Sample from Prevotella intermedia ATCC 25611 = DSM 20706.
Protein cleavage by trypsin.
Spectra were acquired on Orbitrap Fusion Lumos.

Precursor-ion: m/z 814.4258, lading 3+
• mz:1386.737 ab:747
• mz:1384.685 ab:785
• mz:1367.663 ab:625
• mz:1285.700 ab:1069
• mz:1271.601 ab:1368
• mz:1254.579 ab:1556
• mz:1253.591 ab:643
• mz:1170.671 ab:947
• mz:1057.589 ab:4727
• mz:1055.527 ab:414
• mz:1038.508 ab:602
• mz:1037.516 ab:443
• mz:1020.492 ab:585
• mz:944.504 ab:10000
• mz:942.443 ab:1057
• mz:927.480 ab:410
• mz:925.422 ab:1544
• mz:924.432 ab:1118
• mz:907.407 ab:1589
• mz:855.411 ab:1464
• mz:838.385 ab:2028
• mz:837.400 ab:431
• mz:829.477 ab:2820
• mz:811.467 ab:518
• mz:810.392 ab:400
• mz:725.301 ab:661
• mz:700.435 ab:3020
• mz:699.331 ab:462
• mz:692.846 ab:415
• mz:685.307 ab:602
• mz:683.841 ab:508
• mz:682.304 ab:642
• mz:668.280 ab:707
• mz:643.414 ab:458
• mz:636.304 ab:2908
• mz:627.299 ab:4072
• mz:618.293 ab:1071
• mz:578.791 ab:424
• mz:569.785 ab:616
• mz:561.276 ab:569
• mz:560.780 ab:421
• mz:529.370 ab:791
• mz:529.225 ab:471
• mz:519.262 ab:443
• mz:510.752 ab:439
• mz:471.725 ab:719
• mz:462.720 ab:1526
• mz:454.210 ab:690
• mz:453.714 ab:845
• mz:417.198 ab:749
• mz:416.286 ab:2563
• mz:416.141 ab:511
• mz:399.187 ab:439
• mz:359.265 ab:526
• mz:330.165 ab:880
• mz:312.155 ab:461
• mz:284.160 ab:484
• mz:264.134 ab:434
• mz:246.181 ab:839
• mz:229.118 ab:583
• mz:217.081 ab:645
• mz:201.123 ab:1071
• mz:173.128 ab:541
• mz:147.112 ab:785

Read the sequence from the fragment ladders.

Since the precursor at m/z 814.4258 has charge 3+, its neutral mass is 2440.256 Da.

Stepping through the y ions from the C-terminus, beginning from water plus a proton (19.018):
y1 147.112: +128.094 = K
y2 246.181: +99.069 = V
y3 359.265: +113.084 = L/I
y4 416.286: +57.021 = G
y5 529.370: +113.084 = L/I
y6 643.414: +114.044 = N
y7 700.435: +57.021 = G
y8 829.477: +129.042 = E
y9 944.504: +115.027 = D
y10 1057.589: +113.085 = L/I
y11 1170.671: +113.082 = L/I
y12 1285.700: +115.029 = D
y13 1386.737: +101.037 = T
MH+ exceeds the last y ion by 1054.53, corresponding to a gap, left open

b-ion ladder, read starting at the N-terminus, from a single proton (1.007):
b? 685.307: +684.300 = a gap, left open
b? 855.411: +170.104 = a gap that may be A + V, or G + L/I (this step gives no order)
b? 942.443: +87.032 = S
b? 1055.527: +113.084 = L/I
b? 1271.601: +216.074 = a gap that may be D + T, or E + S (this step gives no order)
b? 1384.685: +113.084 = L/I

Partial sequence: <684.300><170.104>SLTDLLDEGNLGLVK. Leu and Ile weigh the same, so both are written L.

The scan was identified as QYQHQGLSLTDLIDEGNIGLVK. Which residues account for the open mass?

The gap of 684.300 is QYQHQ, calculated 684.298.
The gap of 170.104 is GL, calculated 170.106.
The peptide's calculated mass is 2440.260 Da.

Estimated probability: 99%
Identified fragments:
ion	m/z
y1	147.11
internal LS-CO	173.13
internal LS	201.12
internal TD	217.08
internal DL	229.12
y2	246.18
a2	264.13
internal LTD-H2O	312.16
internal LTD	330.17
y3	359.27
internal DEGN	416.14
y4	416.29
internal SLTD	417.20
b8-H2O(2+)	462.72
b8(2+)	471.73
b9-H2O(2+)	519.26
y5	529.37
b10-H2O(2+)	569.79
b10(2+)	578.79
b11-H2O(2+)	627.30
b11(2+)	636.30
y6	643.41
b5-NH3	668.28
b12-H2O(2+)	683.84
b5	685.31
b12(2+)	692.85
y7	700.44
b6-NH3	725.30
y8-H2O	811.47
y8	829.48
b7-H2O	837.40
b7-NH3	838.39
b7	855.41
b8-H2O	924.43
b8-NH3	925.42
y9-NH3	927.48
b8	942.44
y9	944.50
b9-H2O	1037.52
b9-NH3	1038.51
b9	1055.53
y10	1057.59
y11	1170.67
b11-H2O	1253.59
b11-NH3	1254.58
b11	1271.60
y12	1285.70
b12-NH3	1367.66
b12	1384.69
y13	1386.74